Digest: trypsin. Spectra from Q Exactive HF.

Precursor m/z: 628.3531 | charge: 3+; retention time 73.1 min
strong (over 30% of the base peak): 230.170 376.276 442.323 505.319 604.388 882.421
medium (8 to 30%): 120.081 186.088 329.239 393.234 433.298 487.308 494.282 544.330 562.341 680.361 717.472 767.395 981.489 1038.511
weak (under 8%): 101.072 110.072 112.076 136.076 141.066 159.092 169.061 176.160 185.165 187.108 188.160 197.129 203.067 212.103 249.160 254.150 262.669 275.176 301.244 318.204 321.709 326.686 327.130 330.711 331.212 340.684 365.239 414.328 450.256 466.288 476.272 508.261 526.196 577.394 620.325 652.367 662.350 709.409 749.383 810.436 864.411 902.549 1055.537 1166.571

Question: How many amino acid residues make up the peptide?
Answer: It has 12 residues.

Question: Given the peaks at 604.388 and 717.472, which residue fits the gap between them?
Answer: Gap: 113.084 | Match: leucine or isoleucine (L/I) | Residue mass: 113.084

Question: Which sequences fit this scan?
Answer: [TMT6plex]-YTWSDVGQLVEK[TMT6plex] 0.99

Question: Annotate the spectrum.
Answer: 882.421 b5; 505.319 y2; 230.170 whole tag; 604.388 y3; 376.276 y1; 494.282 b2; 393.234 b1; 717.472 y4; 186.088 internal-GQ; 680.361 b3; 1038.511 b7; 767.395 b4; 487.308 y2-H2O; 981.489 b6; 136.076 immonium Y; 101.072 immonium Q; 1166.571 b8; 159.092 immonium W; 365.239 a1; 749.383 b4-H2O; 652.367 a3; 864.411 b5-H2O; 203.067 internal-SD; 476.272 b2-H2O; 662.350 b3-H2O; 902.549 y6; 466.288 a2